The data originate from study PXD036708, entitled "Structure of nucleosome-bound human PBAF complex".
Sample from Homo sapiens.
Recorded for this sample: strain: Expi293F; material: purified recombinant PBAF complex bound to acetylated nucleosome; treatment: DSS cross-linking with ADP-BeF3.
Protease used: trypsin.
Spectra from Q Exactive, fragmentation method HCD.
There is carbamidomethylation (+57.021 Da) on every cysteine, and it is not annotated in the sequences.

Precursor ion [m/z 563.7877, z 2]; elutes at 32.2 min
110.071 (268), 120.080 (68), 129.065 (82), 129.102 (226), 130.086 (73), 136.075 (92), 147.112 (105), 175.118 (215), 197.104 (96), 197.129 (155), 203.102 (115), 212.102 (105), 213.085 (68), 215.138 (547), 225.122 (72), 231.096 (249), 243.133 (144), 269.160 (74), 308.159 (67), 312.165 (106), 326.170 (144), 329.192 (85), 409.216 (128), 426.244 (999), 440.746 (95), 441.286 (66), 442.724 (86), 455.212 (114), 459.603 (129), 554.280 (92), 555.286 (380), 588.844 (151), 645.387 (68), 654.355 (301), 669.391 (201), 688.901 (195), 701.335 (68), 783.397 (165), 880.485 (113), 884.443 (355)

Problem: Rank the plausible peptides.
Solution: EITEVEPPGR 0.99

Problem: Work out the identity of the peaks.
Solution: 426.244 (y4), 215.138 (a2), 555.286 (y5), 884.443 (y8), 654.355 (y6), 231.096 (internal-TE), 175.118 (y1), 783.397 (y7), 243.133 (b2), 326.170 (b3-H2O), 409.216 (y4-NH3), 203.102 (internal-TE-CO), 455.212 (b4-H2O), 312.165 (y3-NH3), 554.280 (b5-H2O), 442.724 (y8 2+), 329.192 (y3), 225.122 (b2-H2O), 213.085 (internal-TE-H2O), 701.335 (b6)

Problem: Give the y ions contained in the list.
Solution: y1, y3, y4, y5, y6, y7 and y8.